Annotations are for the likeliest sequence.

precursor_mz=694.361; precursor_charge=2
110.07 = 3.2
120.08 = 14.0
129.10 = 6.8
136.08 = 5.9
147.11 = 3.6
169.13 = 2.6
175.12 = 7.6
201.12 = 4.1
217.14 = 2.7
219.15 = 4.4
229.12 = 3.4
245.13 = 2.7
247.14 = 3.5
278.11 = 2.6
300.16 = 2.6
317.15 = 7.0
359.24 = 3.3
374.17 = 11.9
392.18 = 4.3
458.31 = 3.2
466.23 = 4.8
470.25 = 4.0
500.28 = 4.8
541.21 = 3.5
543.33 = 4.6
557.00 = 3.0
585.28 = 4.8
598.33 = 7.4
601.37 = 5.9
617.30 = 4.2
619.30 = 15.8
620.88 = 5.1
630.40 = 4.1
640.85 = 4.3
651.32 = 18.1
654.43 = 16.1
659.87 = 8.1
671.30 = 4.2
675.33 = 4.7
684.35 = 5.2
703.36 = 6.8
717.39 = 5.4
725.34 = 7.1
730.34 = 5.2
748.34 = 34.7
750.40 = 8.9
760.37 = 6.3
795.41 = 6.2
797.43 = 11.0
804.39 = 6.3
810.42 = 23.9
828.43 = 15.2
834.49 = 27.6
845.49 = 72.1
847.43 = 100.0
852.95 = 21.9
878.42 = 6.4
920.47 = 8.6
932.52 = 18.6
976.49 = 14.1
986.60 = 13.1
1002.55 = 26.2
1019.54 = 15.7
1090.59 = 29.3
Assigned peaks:
120.08: immonium F
175.12: y1
359.24: y3
601.37: y5
845.49: y7
932.52: y8
1002.55: y9-NH3
1019.54: y9
1090.59: y10
Best candidate: [-17.0265]-QSVASSPFLEALR
Probability correct: 0.90
Intensity explained: 27%; Taxon: Toxoplasma gondii; Order taken from the database: Q1-V3, P7-F8, L9-E10, A11-L12

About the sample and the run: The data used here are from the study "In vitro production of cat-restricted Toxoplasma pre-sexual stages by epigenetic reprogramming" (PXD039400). The study covers Homo sapiens and Toxoplasma gondii RH. Conditions of this sample: strain: RH AP2XII-1 mAID / AP2XI-2 mAID; material: infected human foreskin fibroblast cells; genotype: AP2XII-1 and AP2XI-2 conditional double knockdown (auxin-inducible degron); treatment: indole-3-acetic acid (AP2 depletion); time: 48 h; medium: DMEM with 10% fetal bovine serum. The protein sample was treated with trypsin for digestion. Run on Q Exactive HF.